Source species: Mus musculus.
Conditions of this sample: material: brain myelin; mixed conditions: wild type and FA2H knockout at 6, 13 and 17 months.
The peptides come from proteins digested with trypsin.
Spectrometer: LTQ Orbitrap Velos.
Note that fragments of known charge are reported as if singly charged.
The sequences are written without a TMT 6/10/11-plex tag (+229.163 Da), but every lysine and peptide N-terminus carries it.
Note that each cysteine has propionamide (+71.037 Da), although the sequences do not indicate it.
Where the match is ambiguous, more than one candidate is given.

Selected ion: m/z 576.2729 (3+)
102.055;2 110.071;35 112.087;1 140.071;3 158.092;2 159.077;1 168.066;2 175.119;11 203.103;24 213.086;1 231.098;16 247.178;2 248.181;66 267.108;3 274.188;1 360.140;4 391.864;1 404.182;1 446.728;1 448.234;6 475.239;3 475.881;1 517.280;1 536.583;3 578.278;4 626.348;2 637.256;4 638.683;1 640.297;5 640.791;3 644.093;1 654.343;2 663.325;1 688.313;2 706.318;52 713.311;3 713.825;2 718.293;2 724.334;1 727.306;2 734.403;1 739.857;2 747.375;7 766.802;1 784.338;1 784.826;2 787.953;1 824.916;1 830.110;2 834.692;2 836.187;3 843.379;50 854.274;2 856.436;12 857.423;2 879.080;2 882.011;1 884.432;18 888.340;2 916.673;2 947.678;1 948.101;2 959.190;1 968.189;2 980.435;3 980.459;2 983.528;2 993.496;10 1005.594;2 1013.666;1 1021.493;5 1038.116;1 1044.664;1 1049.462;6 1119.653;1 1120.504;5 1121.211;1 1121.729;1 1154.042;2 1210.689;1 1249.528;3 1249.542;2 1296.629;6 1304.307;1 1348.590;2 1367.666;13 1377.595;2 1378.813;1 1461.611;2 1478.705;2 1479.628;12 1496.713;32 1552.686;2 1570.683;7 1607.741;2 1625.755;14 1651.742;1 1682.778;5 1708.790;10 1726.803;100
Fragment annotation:
- 175.119: y1 +R
- 274.188: y2 +V
- 448.234: y3 +C
- 706.318: y5 +EE
- 843.379: y6 +H
- 980.435: y7 +H
- 747.375: b5
- 884.432: b6 +H
- 1021.493: b7 +H
- 640.297: b9 2+ +EE
- 727.306: b10 2+ +C
- 1552.686: b11 +V
- 158.092: y1-NH3
- 688.313: y5-H2O
- 1049.462: y8-H2O
- 1120.504: y9-H2O
- 1249.542: y10-H2O
- 856.436: a6
- 993.496: a7
- 1726.803: precursor
- 102.055: imm E
- 110.071: imm H
- 112.087: imm R-NH3
Leading candidate: TEEASHHEECVR (confidence 98%)
PTMs: only the fixed ones; Elemental formula: C67[13C]4H112N21[15N]O26S; Calculated mass: 1725.7943 Da; Share of listed intensity explained: 51%; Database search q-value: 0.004; From protein: Septin-8 (Septin8, Q8CHH9); Organism: Mus musculus; Precursor neutral mass: 1725.797 Da; Peptide ends: one end was not made by the enzyme; Order not fixed by the main ion series: T1-S5